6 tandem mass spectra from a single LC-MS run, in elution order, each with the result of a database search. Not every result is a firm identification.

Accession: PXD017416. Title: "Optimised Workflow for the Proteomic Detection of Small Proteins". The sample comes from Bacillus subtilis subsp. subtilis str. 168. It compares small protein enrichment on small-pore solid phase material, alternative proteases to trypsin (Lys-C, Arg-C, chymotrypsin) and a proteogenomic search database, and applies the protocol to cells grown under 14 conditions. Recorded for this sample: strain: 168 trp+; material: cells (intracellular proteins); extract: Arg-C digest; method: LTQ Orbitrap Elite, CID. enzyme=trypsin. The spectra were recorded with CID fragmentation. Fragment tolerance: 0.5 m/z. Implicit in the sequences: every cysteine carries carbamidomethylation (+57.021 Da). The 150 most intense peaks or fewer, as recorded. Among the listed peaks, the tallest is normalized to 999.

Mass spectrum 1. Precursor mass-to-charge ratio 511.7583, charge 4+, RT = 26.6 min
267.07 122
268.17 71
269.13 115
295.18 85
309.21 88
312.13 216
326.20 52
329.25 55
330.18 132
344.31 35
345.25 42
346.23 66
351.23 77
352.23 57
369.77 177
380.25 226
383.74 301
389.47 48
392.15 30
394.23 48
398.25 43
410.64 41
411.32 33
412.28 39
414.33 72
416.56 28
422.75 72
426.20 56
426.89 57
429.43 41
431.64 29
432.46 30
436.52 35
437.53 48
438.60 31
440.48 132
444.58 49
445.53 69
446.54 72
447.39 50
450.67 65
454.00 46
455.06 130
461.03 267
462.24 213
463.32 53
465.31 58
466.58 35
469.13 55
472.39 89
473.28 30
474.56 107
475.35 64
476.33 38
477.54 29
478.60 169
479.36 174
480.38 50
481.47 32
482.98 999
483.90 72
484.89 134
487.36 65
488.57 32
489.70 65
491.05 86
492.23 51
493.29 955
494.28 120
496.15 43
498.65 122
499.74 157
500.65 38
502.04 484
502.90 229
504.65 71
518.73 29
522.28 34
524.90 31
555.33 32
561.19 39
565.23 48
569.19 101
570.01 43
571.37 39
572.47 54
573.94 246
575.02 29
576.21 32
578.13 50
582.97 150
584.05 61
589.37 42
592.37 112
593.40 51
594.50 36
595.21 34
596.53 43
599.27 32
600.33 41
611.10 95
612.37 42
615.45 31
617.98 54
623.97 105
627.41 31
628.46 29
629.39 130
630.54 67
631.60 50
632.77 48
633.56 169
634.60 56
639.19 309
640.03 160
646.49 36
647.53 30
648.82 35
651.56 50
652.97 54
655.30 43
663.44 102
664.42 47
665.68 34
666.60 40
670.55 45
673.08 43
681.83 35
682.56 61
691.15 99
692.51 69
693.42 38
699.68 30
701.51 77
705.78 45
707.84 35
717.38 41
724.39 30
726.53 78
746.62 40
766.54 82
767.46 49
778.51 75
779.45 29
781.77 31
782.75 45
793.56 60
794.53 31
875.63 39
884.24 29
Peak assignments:
ion	m/z
y11 2+	639.19
b6 2+	383.74
y4	479.36
b10 2+	633.56
y10 2+	582.97
b7 2+	440.48
b5	629.39
y5	592.37
y6	663.44
b9 2+	569.19
b11 2+	691.15
b6	766.54
y3	351.23
b5 isotope	630.54
y5 isotope	593.40
y4 isotope	480.38
b6 isotope	767.46
y6 isotope	664.42
Best match: DERVEHLEEKDAIQGFK picked at isotope +1
Estimated probability: 99%
Also possible: none
Bond coverage: 9 of 16
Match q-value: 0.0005

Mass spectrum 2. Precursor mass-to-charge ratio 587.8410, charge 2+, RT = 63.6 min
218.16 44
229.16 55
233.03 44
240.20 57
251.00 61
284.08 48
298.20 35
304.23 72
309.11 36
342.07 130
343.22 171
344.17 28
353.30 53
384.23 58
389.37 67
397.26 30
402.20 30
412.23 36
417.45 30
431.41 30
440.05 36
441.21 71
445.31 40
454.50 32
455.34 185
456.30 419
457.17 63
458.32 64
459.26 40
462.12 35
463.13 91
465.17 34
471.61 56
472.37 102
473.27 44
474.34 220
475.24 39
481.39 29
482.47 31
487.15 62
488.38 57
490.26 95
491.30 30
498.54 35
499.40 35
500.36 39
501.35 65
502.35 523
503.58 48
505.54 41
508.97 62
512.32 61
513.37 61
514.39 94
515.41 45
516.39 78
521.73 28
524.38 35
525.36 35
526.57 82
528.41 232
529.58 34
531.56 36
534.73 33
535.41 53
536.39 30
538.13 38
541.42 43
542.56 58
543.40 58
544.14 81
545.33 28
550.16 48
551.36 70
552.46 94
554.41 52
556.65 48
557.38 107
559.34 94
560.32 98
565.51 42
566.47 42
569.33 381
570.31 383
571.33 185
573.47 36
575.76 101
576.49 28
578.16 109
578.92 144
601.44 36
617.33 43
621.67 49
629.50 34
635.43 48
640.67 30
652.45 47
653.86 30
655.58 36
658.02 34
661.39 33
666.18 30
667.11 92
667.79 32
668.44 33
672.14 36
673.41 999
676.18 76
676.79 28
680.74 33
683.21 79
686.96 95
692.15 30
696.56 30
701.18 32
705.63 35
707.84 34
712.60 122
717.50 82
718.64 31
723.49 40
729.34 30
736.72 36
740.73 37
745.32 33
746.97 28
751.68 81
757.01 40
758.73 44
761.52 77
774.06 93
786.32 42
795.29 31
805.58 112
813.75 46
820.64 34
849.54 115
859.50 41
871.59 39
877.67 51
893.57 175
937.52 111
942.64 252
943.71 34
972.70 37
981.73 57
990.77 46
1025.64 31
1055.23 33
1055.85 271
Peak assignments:
ion	m/z
y6	673.41
b5	502.35
b10	1055.85
b9	942.64
parent-H2O 2+	578.92
b7	712.60
y4	463.13
b9 isotope	943.71
y5	576.49
Best match: AILGFPITEIT
Estimated probability: 99%
Also possible: none
Bond coverage: 5 of 10
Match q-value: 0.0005

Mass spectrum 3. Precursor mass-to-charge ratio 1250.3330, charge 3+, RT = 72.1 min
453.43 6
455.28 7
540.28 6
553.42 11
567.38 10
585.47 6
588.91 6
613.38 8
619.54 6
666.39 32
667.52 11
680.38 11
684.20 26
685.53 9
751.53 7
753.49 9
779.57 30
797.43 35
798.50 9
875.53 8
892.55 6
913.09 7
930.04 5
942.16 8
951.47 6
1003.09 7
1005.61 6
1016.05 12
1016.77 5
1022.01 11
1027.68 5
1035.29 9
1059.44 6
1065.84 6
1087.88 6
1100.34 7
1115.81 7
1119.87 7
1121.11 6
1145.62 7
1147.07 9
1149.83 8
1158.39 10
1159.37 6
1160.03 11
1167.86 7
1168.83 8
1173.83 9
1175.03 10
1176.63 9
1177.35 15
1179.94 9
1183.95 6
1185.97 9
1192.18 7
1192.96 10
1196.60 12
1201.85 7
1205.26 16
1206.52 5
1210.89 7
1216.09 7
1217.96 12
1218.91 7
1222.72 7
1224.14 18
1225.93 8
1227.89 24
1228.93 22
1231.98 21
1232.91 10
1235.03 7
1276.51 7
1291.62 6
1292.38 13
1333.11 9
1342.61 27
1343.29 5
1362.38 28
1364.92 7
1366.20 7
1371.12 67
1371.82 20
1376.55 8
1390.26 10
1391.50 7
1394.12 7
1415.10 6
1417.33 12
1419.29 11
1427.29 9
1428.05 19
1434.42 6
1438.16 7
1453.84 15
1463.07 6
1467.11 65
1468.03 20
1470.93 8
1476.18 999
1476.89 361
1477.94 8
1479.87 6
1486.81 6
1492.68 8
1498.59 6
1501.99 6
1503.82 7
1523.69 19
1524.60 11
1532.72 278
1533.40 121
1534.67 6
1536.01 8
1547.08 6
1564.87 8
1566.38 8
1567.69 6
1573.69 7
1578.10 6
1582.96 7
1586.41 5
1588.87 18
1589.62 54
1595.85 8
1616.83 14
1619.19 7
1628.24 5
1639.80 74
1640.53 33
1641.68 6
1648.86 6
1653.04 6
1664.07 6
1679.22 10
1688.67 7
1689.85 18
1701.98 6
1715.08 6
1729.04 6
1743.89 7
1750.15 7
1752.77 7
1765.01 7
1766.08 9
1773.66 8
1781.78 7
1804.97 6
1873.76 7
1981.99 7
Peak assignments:
ion	m/z
y28 2+	1476.18
y29 2+	1532.72
y31 2+	1639.80
y26 2+	1371.12
y28-H2O 2+	1467.11
y30 2+	1589.62
b8	797.43
b7-H2O	666.39
y26-H2O 2+	1362.38
y25 2+	1342.61
b7	684.20
y23 2+	1227.89
b7-H2O isotope	667.52
b8 isotope	798.50
Best match: AIADVTIIPIGTETPSVSAYVADVQKILEGYQ[Deamidated]AEGK picked at isotope +1
Estimated probability: 45%
Also possible: AIADVTIIPIGTETPSVSAYVADVQ[Deamidated]KILEGYQAEGK picked at isotope +1 (45%)

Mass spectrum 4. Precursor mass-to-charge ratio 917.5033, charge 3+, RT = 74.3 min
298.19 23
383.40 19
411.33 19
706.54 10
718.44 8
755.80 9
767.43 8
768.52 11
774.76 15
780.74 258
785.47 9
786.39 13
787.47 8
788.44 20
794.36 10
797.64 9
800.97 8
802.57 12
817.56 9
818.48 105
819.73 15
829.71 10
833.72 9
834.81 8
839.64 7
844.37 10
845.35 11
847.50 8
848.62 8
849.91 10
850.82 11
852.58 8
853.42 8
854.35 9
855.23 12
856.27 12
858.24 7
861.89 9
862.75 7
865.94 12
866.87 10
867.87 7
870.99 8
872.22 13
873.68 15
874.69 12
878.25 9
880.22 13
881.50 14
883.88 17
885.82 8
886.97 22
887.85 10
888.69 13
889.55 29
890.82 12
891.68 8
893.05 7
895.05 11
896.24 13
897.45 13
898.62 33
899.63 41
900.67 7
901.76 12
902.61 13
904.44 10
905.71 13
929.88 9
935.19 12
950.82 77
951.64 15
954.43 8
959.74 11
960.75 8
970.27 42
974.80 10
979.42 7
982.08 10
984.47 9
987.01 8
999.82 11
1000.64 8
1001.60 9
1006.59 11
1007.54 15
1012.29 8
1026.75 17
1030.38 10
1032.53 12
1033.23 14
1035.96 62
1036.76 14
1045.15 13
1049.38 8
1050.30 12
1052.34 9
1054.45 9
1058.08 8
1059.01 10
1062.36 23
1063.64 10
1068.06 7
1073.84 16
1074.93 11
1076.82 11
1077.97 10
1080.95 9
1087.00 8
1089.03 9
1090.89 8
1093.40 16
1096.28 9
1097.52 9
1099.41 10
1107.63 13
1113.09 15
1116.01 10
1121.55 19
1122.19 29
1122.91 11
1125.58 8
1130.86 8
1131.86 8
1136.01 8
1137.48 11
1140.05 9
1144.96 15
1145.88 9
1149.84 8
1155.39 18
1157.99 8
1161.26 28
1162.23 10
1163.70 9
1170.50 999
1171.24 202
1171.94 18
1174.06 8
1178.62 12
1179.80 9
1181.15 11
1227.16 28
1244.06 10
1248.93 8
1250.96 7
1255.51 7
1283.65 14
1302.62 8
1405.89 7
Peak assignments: none
Best match: no reliable match

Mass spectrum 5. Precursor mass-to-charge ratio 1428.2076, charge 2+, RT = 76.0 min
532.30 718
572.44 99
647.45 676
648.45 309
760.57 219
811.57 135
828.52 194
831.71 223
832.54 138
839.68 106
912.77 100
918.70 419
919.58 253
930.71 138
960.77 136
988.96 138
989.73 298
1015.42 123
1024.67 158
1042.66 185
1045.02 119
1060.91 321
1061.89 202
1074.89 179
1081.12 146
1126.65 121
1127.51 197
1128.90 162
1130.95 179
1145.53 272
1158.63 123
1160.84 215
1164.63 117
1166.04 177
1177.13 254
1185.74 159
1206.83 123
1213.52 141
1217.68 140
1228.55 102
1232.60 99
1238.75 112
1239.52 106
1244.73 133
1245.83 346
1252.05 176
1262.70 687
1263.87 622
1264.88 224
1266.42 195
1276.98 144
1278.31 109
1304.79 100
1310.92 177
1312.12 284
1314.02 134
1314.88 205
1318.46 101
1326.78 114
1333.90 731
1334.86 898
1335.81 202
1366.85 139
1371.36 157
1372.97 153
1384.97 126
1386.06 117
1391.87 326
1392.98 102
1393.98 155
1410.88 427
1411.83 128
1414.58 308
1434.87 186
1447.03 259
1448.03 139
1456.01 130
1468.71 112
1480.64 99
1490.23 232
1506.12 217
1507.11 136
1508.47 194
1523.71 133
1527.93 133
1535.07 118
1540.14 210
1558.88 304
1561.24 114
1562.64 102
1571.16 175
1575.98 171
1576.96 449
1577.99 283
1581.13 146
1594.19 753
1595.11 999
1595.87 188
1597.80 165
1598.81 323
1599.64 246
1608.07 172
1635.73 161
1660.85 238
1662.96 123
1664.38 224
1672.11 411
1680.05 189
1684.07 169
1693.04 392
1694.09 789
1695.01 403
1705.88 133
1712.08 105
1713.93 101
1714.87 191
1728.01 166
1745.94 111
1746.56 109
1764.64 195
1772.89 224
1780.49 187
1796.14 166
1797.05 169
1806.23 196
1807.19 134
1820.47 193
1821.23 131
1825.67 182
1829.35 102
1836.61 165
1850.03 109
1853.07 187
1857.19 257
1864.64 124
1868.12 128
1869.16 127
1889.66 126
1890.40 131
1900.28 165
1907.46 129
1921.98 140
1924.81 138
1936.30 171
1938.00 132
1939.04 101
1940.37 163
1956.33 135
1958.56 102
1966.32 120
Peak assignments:
ion	m/z
y16	1594.19
y14	1333.90
y5	532.30
y13 or b12	1262.70
y6	647.45
b15-NH3 or y16-NH3	1576.96
y9	918.70
y17	1693.04
b12-NH3	1245.83
b13-H2O	1391.87
y11	1060.91
y6 isotope	648.45
y10	989.73
y15	1447.03
y9 isotope	919.58
y8	831.71
y7	760.57
y11 isotope	1061.89
y18	1806.23
b15-H2O or y16-H2O	1575.98
b17 isotope	1797.05
b17	1796.14
y15 isotope	1448.03
y8 isotope	832.54
y18 isotope	1807.19
b12-H2O or y13-H2O	1244.73
b16-H2O	1662.96
Best match: YATAEEVANTIVFLASDAASAIN[Deamidated]GTAQR
Estimated probability: 95%
Also possible: none
Bond coverage: 12 of 27
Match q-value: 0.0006

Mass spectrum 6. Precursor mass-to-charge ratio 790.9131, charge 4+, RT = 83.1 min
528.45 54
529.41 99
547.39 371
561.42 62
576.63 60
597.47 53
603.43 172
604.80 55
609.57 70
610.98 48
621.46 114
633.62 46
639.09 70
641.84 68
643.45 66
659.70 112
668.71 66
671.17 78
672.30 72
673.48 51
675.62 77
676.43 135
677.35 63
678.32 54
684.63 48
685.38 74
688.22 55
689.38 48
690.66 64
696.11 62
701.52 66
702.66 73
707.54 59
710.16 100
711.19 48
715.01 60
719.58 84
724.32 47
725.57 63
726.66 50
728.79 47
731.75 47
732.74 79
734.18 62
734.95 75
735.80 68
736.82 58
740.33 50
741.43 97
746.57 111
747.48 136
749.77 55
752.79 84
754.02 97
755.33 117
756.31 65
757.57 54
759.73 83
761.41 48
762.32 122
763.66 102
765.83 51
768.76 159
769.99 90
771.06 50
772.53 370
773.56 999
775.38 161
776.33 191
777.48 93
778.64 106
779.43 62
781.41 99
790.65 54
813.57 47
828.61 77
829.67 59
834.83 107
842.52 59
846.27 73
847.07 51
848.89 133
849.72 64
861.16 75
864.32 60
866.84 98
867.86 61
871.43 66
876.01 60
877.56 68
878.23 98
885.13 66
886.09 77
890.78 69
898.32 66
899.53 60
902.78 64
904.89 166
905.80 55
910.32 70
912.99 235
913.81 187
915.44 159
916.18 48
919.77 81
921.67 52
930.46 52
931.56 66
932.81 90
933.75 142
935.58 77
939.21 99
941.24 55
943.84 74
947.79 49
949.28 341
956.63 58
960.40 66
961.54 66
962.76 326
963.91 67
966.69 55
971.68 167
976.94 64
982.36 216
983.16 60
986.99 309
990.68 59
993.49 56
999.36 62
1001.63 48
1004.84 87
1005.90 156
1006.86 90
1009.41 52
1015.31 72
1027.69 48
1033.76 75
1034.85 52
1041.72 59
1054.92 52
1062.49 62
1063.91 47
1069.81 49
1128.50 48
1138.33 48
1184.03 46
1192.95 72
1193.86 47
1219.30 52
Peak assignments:
ion	m/z
y26 3+	949.28
b18 2+	962.76
b17 2+	912.99
y7	775.38
y6	676.43
b16 2+	848.89
b6	643.45
y6 isotope	677.35
y5	561.42
b9	956.63
Best match: VKSNLTLEAIAKAENLEVSDEEVDAELTK picked at isotope +2
Estimated probability: 90%
Also possible: VKSNLTLEAIAKAEN[Deamidated]LEVSDEEVDAELTK picked at isotope +1 (5%)
Bond coverage: 9 of 28
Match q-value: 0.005